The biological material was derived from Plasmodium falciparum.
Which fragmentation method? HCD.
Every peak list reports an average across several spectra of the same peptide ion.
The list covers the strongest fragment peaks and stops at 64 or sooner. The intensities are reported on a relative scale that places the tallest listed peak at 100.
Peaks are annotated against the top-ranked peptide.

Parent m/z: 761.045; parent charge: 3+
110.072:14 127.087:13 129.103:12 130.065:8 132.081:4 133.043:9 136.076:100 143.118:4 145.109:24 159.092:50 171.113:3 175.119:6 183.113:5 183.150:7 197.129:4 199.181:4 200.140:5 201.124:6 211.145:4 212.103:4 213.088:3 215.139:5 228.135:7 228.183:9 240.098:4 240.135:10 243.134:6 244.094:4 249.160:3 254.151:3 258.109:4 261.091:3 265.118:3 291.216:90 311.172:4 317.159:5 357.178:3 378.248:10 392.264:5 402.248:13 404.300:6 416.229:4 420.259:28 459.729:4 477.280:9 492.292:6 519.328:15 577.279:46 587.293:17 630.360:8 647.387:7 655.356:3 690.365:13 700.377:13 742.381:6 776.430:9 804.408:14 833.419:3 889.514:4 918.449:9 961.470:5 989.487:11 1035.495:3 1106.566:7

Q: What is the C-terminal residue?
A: K (lysine).

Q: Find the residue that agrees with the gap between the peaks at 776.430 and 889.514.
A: The separation is 113.084, consistent with leucine or isoleucine (L/I) at residue mass 113.084.

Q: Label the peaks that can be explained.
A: [(133.043, "immonium C(cam)"), (145.109, "cleaved tag"), (159.092, "immonium W"), (200.140, "int. IN-CO"), (215.139, "int. LE-CO"), (228.135, "int. IN"), (240.098, "int. EQ-H2O"), (243.134, "int. LE"), (258.109, "int. EQ"), (291.216, "y1+"), (357.178, "int. EQV"), (402.248, "y2-H2O+"), (420.259, "y2+"), (519.328, "y3+"), (577.279, "b4+"), (630.360, "y4-NH3+"), (647.387, "y4+"), (690.365, "b5+"), (776.430, "y5+"), (804.408, "b6+"), (889.514, "y6+"), (918.449, "b7+"), (989.487, "b8+"), (1106.566, "y8+")]

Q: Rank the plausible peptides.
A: (+144.10)-MVSDINNAWGC(+57.02)LEQVEK(+144.10)
Probability correct: 0.99
Next best: none

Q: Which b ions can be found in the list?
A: b4, b5, b6, b7 and b8.